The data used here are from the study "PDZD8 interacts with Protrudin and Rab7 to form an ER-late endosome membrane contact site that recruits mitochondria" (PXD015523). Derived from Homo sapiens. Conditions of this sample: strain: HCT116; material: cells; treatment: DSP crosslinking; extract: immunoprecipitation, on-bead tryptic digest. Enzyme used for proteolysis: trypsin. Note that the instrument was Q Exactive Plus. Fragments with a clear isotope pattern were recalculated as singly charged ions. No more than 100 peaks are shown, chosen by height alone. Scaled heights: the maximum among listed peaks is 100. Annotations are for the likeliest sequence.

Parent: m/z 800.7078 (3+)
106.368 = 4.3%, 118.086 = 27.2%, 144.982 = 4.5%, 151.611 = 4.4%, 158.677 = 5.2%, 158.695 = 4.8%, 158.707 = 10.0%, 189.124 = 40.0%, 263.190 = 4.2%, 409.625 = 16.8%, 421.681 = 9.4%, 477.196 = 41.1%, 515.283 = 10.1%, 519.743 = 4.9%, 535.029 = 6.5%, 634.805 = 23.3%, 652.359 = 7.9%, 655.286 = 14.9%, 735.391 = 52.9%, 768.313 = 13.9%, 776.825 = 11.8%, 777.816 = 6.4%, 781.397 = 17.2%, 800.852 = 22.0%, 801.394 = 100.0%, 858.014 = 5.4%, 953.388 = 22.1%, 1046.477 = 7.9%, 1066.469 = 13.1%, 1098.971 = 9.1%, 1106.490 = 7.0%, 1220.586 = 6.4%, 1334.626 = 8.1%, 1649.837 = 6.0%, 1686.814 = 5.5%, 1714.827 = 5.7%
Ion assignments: y1 +V (118.086); y2 +A (189.124); y7 (735.391); y11 (1220.586); y12 +N (1334.626); b8 (953.388); b8 2+ (477.196); b9 +L (1066.469); b11 2+ +NE (655.286); b13 2+ +EN (776.825); b19 2+ (1106.490); b13-NH3 2+ (768.313)
Candidate peptides:
1) IQHN[+0.9840]GNC[+57.0215]QLNEENLSTKTEAV, probability 0.60
2) IQHNGN[+0.9840]C[+57.0215]QLNEENLSTKTEAV, probability 0.10
3) IQ[+0.9840]HNGNC[+57.0215]QLNEENLSTKTEAV, probability 0.10
4) IQHNGNC[+57.0215]Q[+0.9840]LNEENLSTKTEAV, probability 0.05
Source protein: Splicing regulatory glutamine/lysine-rich protein 1 (SREK1, Q8WXA9)
Location: 488-508